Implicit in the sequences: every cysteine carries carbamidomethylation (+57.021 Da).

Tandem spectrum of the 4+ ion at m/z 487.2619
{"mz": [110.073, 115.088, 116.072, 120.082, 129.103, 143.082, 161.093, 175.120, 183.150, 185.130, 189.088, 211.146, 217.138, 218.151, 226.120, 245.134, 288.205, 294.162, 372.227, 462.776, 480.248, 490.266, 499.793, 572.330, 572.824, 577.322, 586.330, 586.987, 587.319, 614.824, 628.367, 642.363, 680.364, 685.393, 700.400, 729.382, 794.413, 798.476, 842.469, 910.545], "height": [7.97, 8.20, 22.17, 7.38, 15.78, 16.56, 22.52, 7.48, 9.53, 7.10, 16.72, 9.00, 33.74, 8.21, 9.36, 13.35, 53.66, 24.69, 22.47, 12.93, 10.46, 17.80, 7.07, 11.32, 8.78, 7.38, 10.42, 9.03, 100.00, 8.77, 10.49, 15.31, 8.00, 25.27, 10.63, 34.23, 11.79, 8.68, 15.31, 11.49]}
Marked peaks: y1 = 175.120, y2 = 288.205, y4 = 490.266, y5 = 587.319, y5++ = 294.162, y6 = 700.400, y8 = 910.545, b2 = 189.088, b12++ = 680.364, y14-NH3++ = 842.469, b11-H2O++ = 614.824, a2 = 161.093, PL-CO internal = 183.150, PL internal = 211.146, imm H = 110.073
Candidate: STGTWHHTKPLLPSDLR (90%)
Molecular formula: C87H136N26O25
Intensity explained: 48%
Cleavages seen: 7 of 16
Source protein: Gigaxonin (GAN, Q9H2C0)
Protein positions: 550-566
Measured neutral mass: 1945.018 Da

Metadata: The sample was sourced from Homo sapiens. Protease used: trypsin. Fragmentation method: HCD.